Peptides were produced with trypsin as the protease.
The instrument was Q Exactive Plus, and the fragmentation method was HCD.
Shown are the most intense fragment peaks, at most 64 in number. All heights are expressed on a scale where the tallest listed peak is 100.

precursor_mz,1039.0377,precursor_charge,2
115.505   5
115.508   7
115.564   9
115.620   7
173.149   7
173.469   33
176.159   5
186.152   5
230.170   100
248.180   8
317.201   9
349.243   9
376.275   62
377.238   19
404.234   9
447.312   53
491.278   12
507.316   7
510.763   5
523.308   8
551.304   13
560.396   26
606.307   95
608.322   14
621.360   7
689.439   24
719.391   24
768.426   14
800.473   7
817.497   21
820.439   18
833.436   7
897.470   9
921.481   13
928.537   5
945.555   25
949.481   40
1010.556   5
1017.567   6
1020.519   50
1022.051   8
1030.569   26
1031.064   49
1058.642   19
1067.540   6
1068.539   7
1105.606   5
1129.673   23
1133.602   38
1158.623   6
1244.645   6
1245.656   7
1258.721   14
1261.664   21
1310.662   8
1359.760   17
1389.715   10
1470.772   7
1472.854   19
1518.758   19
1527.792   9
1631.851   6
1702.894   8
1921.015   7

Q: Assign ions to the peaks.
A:
- y1 +K(tmt), 376.275
- y2 +M, 507.316
- y3 +N, 621.360
- y4 +F, 768.426
- y5 +E, 897.470
- y6 +L, 1010.556
- y8 +SF, 1244.645
- b1 +(tmt)-S, 317.201
- b2 +S, 404.234
- b3 +F, 551.304
- b4 +G, 608.322
- b6 +PQ, 833.436
- b8 +SF, 1067.540
- a3, 523.308
- whole tag, 230.170
- b8 isotope, 1068.539
- y8 isotope, 1245.656

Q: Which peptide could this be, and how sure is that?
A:
* (tmt)-SSFGPQSFLEFNMK(tmt) | 99%

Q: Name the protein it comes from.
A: NAD(P)H-dependent D-xylose reductase-like protein (CTHT_0056950, G0SCE7, Chaetomium thermophilum), residues 218 to 231.